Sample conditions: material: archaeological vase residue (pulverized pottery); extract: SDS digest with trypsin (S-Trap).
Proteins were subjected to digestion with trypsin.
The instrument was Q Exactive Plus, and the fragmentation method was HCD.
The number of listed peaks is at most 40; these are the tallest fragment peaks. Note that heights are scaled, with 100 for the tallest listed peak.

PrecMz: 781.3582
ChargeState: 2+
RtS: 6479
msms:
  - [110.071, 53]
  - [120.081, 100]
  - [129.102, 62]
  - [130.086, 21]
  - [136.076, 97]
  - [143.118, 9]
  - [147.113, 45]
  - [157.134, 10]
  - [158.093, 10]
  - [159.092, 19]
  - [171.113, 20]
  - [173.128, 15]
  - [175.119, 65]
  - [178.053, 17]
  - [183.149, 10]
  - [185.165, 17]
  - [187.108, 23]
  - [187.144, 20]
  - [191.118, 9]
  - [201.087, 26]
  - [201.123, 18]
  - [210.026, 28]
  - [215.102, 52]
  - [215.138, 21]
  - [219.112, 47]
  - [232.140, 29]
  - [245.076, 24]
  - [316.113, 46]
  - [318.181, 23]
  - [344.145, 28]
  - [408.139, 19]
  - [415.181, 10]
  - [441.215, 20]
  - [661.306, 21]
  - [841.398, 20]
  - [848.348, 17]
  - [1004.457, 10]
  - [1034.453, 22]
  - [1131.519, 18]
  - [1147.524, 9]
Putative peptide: VDEALSVYDEYMK
How sure: 0.99
Modified residues: none
Theoretical neutral mass: 1560.7018 Da
Precursor error: +0.0 ppm
Share of listed intensity explained: 42%
Bonds covered: 7 of 12
Order not fixed by the main ion series: V1-D2, S6-V7, Y8-E10, Y11-M12
Matched peaks: y1 = 147.113, y3 = 441.215, y6 = 848.348, y8 = 1034.453, y9 = 1147.524, b2 = 215.102, b3 = 344.145, b4 = 415.181, y1-H2O = 129.102, y1-NH3 = 130.086, a2 = 187.108, int(DEA) = 316.113, int(YDE) = 408.139, immonium Y = 136.076